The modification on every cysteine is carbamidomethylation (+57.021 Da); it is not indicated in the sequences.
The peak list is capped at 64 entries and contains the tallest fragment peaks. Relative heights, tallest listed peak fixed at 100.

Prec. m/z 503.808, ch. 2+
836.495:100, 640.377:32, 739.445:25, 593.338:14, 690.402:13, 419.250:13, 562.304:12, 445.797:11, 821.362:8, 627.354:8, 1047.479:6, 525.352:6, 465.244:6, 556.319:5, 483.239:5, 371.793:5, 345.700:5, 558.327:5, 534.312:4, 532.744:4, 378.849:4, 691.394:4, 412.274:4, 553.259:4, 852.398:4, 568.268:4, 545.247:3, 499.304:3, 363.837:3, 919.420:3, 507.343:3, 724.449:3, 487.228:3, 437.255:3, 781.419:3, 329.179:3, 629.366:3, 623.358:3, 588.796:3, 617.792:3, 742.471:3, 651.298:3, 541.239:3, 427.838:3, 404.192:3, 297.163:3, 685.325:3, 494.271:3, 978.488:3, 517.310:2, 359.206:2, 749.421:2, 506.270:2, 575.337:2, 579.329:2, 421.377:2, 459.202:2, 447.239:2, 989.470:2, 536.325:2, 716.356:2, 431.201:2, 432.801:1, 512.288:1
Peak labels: 412.274 = y3 | 465.244 = int(VDLH) | 494.271 = int(DLHK) | 507.343 = y4-H2O | 525.352 = y4 | 623.358 = y5-NH3 | 640.377 = y5 | 739.445 = y6 | 836.495 = y7
Best candidate: GIPVDLHKK - 99%
Elemental formula: C46H79N13O12
Calculated mass: 1005.5971 Da
Intensity explained: 44%
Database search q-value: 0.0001
Organism: Flavobacterium johnsoniae
Precursor neutral mass: 1005.601 Da

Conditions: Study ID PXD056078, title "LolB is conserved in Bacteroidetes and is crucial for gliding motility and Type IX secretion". The sample was taken from Flavobacterium johnsoniae. Proteins were digested with trypsin. Recorded on timsTOF Pro.